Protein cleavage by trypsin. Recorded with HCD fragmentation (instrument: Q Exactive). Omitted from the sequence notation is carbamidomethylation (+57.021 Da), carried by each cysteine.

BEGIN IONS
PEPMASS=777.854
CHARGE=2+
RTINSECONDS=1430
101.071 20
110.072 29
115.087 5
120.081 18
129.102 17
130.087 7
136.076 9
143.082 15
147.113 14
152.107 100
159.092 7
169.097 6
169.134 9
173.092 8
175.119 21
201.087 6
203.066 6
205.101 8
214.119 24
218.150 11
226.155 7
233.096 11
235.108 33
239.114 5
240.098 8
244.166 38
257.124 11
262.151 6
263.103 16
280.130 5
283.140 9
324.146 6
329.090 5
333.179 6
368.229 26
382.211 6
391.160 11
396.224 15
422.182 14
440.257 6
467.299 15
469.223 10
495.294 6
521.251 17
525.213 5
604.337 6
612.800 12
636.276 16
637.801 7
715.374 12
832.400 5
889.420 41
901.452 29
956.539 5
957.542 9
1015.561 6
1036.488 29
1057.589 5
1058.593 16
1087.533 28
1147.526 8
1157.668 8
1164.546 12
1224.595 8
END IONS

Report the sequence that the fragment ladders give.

With m/z 777.854 and charge 2+, the precursor has a neutral mass of 1553.693 Da.

The y series is read from the C-terminus and starts from water plus a proton (19.018):
y1 175.119: +156.101 = R
y2 262.151: +87.032 = S
y3 422.182: +160.031 = C(+57.02)
y4 521.251: +99.069 = V
y5 636.276: +115.025 = D
y(n) 832.400: +196.124 = a gap that fits P + V (order open)
y(n) 889.420: +57.020 = G
y(n) 1036.488: +147.068 = F
y(n) 1164.546: +128.058 = Q
From the last y ion up to MH+: 390.15 = a gap of unknown composition

b ions: N-terminus first, starting mass one proton (1.007):
b2 263.103: +262.096 = a gap that fits D + F, or M + M (order open)
b3 391.160: +128.057 = Q

What the steps support is [262.096 Da]QQFG[196.124 Da]DVCSR; they leave the rest open.

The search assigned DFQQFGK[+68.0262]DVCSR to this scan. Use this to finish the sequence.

262.096: DF, 262.095 by calculation
196.124: K[+68.0262], 196.121 by calculation
Calculated mass 1553.693 Da; observed 1553.693 Da.

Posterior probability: 0.99
Annotated peaks: y(7)+ = 889.420, a(2)+ = 235.108, y(8)+ = 1036.488, y(1)+ = 175.119, immonium Q = 101.071, immonium F = 120.081, y(4)+ = 521.251, b(2)+ = 263.103, y(5)+ = 636.276, y(3)+ = 422.182, y(9)+ = 1164.546, b(3)+ = 391.160, y(9)-NH3+ = 1147.526, y(10)-H2O++ = 637.801, y(2)+ = 262.151, y(6)+ = 832.400